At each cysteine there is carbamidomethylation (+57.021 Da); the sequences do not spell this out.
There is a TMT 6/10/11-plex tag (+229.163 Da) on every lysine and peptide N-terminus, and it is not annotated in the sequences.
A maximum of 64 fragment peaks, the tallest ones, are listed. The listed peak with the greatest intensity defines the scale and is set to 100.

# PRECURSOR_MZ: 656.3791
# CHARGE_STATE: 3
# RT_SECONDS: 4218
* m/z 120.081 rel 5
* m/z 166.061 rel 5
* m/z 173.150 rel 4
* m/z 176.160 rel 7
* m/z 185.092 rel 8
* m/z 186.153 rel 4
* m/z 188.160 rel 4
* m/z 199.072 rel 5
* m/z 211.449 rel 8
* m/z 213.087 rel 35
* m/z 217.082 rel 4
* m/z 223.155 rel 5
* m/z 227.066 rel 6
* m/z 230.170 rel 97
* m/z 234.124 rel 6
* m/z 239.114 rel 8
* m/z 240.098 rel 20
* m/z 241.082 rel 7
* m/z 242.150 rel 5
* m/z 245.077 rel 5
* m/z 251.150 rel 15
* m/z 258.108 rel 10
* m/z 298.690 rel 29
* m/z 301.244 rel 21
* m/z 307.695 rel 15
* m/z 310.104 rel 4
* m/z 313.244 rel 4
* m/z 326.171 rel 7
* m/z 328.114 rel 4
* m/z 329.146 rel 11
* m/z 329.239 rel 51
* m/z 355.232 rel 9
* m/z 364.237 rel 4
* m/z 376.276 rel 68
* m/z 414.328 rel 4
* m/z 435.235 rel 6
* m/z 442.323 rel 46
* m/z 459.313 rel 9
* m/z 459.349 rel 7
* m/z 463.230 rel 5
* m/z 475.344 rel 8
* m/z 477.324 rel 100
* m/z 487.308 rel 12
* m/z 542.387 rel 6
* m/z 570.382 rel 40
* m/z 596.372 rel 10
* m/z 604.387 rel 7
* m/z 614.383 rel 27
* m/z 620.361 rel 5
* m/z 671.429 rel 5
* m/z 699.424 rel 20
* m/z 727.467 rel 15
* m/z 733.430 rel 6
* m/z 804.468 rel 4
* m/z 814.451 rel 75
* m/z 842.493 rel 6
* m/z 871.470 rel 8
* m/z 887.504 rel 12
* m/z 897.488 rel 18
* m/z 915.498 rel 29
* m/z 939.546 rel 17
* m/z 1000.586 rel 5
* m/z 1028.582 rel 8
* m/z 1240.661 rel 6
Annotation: 376.28 y1 +K; 477.32 y2 +T; 614.38 y3 +H; 307.70 y3^2; 727.47 y4 +L; 364.24 y4^2; 842.49 y5 +D; 939.55 y6 +P; 329.24 b1 +V; 442.32 b2 +L; 570.38 b3 +Q; 699.42 b4 +E; 814.45 b5 +D; 915.50 b6 +T; 1028.58 b7 +L; 1240.66 b9 +PD; 459.31 y2-18; 596.37 y3-18; 298.69 y3-18^2; 355.23 y4-18^2; 897.49 b6-18; 301.24 a1; 414.33 a2; 542.39 a3; 671.43 a4; 887.50 a6; 1000.59 a7; 185.09 int(PD-28); 199.07 int(DT-18); 213.09 int(PD); 217.08 int(DT); 223.16 int(LH-28); 227.07 int(ED-18); 239.11 int(HT); 240.10 int(QE-18); 242.15 int(LQ); 245.08 int(ED); 251.15 int(LH); 258.11 int(QE); 326.17 int(LPD); 463.23 int(PDLH); 230.17 cleaved tag
First choice: VLQEDTLPDLHTK, probability 99%
PTMs: only the fixed ones
Calculated mass: 1966.1141 Da
Precursor mass error: +0.7 ppm
Matched intensity: 87%
Bond coverage: 12 of 12
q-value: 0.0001
Organism: Mus musculus
Order not fixed by the main ion series: none

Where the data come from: The sample under study is from Mus musculus. Sample conditions: material: liver. The digesting enzyme was trypsin. Data were collected on Q Exactive HF.